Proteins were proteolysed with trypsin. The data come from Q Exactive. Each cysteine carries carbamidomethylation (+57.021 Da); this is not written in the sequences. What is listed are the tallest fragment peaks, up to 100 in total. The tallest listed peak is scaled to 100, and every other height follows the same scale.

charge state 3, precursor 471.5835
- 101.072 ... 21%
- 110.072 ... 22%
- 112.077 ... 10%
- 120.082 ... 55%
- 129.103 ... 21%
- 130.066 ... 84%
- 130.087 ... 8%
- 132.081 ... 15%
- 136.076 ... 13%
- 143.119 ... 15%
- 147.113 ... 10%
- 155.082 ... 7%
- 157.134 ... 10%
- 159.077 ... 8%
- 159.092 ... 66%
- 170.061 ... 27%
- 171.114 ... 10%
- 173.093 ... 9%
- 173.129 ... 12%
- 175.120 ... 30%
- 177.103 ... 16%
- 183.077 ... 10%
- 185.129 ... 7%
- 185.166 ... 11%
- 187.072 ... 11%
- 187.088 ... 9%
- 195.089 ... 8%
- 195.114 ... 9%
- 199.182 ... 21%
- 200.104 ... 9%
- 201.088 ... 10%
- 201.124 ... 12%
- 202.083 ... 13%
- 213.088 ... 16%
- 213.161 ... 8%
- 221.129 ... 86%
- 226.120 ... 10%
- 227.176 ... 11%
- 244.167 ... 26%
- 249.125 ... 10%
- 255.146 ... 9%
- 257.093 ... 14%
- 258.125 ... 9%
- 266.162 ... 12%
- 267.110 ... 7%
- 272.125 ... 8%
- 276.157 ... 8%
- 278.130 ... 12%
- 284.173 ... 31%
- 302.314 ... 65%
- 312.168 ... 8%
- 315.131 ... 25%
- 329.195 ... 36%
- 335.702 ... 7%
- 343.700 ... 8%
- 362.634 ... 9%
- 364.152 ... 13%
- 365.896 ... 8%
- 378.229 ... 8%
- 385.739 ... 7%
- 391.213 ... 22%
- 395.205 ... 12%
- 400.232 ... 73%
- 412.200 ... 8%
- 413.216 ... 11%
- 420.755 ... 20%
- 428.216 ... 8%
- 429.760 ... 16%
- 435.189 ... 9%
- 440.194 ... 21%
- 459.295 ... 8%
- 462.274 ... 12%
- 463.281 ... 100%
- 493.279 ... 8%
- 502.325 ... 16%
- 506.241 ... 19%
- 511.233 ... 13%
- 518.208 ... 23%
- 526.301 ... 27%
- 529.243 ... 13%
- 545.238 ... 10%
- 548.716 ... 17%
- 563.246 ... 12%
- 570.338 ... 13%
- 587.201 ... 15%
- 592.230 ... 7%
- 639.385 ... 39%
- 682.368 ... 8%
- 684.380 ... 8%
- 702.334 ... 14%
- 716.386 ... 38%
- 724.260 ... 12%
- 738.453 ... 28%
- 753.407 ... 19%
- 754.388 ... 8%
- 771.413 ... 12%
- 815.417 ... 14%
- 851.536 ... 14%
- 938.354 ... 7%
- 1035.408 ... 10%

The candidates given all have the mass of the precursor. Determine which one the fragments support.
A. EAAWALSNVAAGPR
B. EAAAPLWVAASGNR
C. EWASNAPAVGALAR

The answer is A. Ion types: b and y; matched: 9 for A, 3 for B and 1 for C.

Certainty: 99%
Identified fragments: {"175.120": "y(1)", "329.195": "y(3)", "400.232": "y(4)", "570.338": "y(6)", "684.380": "y(7)", "771.413": "y(8)", "201.088": "b(2)", "272.125": "b(3)", "529.243": "b(5)", "255.146": "y(2)-NH3", "312.168": "y(3)-NH3", "753.407": "y(8)-H2O", "754.388": "y(8)-NH3", "183.077": "b(2)-H2O", "440.194": "b(4)-H2O", "511.233": "b(5)-H2O", "173.093": "a(2)", "200.104": "int AAG", "226.120": "int AGP", "159.092": "Imm-W"}